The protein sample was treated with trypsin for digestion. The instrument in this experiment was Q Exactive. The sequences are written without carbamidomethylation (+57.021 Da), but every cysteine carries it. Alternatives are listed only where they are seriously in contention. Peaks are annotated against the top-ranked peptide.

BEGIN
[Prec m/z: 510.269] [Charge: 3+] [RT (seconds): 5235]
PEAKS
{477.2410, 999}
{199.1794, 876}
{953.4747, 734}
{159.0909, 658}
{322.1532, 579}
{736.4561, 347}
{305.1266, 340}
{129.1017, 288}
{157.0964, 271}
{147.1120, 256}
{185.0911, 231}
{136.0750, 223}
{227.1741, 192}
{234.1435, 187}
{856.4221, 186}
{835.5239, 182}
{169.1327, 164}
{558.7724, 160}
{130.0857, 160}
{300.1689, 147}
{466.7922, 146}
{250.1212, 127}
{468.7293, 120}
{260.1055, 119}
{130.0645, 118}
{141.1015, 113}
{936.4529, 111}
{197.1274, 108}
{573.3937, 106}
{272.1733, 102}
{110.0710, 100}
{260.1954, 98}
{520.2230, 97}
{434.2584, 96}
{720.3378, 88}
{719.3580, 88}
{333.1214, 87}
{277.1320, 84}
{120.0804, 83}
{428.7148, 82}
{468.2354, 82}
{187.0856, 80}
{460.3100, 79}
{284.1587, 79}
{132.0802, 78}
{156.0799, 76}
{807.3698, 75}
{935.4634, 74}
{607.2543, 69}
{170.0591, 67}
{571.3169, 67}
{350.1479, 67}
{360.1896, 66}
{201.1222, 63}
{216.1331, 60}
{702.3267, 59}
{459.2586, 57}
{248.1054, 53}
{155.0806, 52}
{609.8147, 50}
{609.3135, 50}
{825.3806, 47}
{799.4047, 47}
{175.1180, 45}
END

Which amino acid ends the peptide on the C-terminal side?
Lysine, K.

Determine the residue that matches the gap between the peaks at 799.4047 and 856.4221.
It works out to 57.0174, which fits glycine (G) (residue mass 57.0215).

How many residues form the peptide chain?
It has 13 residues.

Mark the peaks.
imm(H) = 110.0710; y(1)-18 = 129.1017; y(1)-17 = 130.0857; imm(Y) = 136.0750; y(1) = 147.1120; int. PG = 155.0806; imm(W) = 159.0909; a(2) = 199.1794; int. SL = 201.1222; y(2)-18 = 216.1331; b(2) = 227.1741; y(2) = 234.1435; int. LW-28 = 272.1733; int. LW = 300.1689; int. WY-28 = 322.1532; int. WY = 350.1479; y(8)(2+) = 428.7148; y(4) = 434.2584; y(9)-18(2+) = 468.2354; y(9)-17(2+) = 468.7293; y(9)(2+) = 477.2410; int. PGNNH = 520.2230; y(10)(2+) = 558.7724; y(5) = 571.3169; int. PGNNHS = 607.2543; y(7) = 799.4047; y(8) = 856.4221; y(9)-18 = 935.4634; y(9)-17 = 936.4529; y(9) = 953.4747

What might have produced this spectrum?
LLWYPGNNHSLSK
Probability correct: 99%
Lower-ranked matches: none found